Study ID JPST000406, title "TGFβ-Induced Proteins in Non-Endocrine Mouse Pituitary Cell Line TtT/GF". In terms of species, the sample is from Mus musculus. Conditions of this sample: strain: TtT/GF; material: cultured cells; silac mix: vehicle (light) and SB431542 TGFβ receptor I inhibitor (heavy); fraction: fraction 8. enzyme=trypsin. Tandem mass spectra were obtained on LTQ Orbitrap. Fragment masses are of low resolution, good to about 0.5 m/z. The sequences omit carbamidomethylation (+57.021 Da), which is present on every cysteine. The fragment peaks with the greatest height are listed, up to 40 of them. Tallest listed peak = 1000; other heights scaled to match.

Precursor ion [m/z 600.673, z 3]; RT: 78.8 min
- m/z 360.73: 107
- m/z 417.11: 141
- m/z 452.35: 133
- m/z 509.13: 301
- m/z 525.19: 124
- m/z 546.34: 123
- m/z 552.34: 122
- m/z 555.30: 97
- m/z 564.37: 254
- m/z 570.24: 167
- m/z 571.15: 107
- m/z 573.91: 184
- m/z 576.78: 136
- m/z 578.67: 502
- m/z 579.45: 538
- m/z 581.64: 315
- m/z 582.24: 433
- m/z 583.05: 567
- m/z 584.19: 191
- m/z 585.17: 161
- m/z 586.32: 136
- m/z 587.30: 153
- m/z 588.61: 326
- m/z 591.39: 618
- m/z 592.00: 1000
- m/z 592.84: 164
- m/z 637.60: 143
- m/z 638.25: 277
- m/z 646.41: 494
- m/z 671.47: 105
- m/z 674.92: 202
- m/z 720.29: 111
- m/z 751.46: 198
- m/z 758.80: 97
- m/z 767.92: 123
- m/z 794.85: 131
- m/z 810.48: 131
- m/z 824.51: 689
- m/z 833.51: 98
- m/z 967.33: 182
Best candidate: LHNNQLISELEGSVIK(+6.02)
ID confidence: 99%
Other possibilities: nothing close
Elemental formula: C72[13C]6H132N22O26
Intensity explained: 37%
Backbone bonds with an ion: 8 of 15
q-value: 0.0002
Protein match: Cytospin-B (Specc1, Q5SXY1)
Position in protein: 680-695
Measured neutral mass: 1798.997 Da
Ions assigned: 509.13 -> y5 | 638.25 -> y6 | 751.46 -> y7 | 967.33 -> y9 | 720.29 -> b6 | 360.73 -> b6 2+ | 833.51 -> b7 | 417.11 -> b7 2+ | 525.19 -> b9 2+ | 582.24 -> b10 2+ | 646.41 -> b11 2+ | 674.92 -> b12 2+ | 767.92 -> b14 2+ | 824.51 -> b15 2+ | 758.80 -> b14-H2O 2+ | 452.35 -> y4 or b8-NH3 2+